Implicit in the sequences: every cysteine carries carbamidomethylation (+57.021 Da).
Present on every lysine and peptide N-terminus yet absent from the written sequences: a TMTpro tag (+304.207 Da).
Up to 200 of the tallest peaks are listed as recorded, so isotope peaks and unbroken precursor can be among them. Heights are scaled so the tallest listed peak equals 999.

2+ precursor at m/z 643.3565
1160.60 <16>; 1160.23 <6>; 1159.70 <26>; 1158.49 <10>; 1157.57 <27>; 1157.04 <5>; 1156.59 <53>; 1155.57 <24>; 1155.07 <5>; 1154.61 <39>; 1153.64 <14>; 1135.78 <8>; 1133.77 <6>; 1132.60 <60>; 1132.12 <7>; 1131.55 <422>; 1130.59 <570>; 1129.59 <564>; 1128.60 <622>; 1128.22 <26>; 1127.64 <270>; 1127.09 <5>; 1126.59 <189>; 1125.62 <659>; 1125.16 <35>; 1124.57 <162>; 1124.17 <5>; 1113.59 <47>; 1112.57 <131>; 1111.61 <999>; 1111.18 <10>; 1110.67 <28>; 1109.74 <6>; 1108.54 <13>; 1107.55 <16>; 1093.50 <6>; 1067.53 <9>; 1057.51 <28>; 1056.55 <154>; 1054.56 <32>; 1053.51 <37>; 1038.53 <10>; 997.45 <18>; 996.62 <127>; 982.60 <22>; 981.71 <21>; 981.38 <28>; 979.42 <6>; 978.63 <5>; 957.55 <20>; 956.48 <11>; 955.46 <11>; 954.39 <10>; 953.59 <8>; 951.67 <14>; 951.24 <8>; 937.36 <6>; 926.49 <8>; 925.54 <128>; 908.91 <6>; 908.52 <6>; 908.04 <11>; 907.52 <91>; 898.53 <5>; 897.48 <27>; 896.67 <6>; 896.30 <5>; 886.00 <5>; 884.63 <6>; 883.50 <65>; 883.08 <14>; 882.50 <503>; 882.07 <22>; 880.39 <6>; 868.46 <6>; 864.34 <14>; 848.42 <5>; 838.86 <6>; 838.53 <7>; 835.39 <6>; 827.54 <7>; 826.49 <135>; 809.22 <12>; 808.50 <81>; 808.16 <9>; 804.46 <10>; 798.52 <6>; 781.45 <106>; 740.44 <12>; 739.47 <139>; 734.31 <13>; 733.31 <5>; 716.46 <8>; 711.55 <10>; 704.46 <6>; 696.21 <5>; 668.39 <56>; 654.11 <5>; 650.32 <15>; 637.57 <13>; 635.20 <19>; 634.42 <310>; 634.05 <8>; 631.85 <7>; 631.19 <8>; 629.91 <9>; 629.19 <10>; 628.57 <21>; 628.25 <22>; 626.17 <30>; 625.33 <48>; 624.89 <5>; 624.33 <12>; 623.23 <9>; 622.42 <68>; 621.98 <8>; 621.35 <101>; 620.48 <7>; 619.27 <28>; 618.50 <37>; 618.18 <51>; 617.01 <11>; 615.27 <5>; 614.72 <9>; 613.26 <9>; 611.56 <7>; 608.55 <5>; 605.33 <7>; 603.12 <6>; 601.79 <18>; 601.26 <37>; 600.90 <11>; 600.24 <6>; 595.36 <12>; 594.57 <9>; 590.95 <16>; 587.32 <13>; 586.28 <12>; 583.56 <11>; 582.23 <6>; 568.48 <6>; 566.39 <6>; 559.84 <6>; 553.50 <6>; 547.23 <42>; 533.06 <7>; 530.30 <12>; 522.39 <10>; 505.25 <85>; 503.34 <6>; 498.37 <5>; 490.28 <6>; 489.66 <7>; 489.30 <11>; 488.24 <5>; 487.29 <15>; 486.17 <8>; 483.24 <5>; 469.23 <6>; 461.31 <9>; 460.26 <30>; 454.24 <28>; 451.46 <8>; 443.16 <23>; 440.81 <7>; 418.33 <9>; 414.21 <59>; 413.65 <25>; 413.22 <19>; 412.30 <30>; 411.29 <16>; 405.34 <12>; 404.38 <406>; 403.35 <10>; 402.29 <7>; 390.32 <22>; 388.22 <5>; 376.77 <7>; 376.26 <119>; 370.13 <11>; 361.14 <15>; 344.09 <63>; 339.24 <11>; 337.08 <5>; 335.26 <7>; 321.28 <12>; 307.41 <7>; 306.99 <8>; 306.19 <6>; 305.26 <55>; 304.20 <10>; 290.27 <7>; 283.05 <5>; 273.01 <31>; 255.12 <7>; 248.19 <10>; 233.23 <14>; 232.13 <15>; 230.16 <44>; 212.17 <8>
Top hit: VTYASVADR [almost certain]
Precursor mass error: -1.1 ppm | Share of listed intensity explained: 37% | Bonds covered: 8 of 8 | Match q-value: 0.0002 | Protein: Mycothiol-dependent maleylpyruvate isomerase metal-binding domain-containing protein (KY5_4139c, A0A291QCD9) | Residues: 245-253 | Organism: Streptomyces formicae | Order not shown by the fragments: none
Peak annotations: b8 (1111.61), y8 (882.50), b1 (404.38), p-H2O^2 (634.42), b4 (739.47), b5 (826.49), b8 iso1 (1112.57), b6 (925.54), b7 (996.62), a1 (376.26), y7 (781.45), b6-H2O (907.52), b2 (505.25), b5-H2O (808.50), b3 (668.39), y5 (547.23), y6 (618.50), y6-NH3 (601.26), y4 (460.26), b7 iso1 (997.45), b1 iso1 (405.34), b4 iso1 (740.44), y4 iso1 (461.31), b6 iso1 (926.49), b5 iso1 (827.54)

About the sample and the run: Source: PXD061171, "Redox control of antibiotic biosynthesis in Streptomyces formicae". Species: Streptomyces formicae. Conditions of this sample: material: whole-cell biomass; medium: SFM agar; time: 5 days growth. Peptides were produced with trypsin as the protease. Fragmentation was carried out by CID, with Orbitrap Eclipse as the instrument. MS2 resolution: low (0.5 m/z tolerance).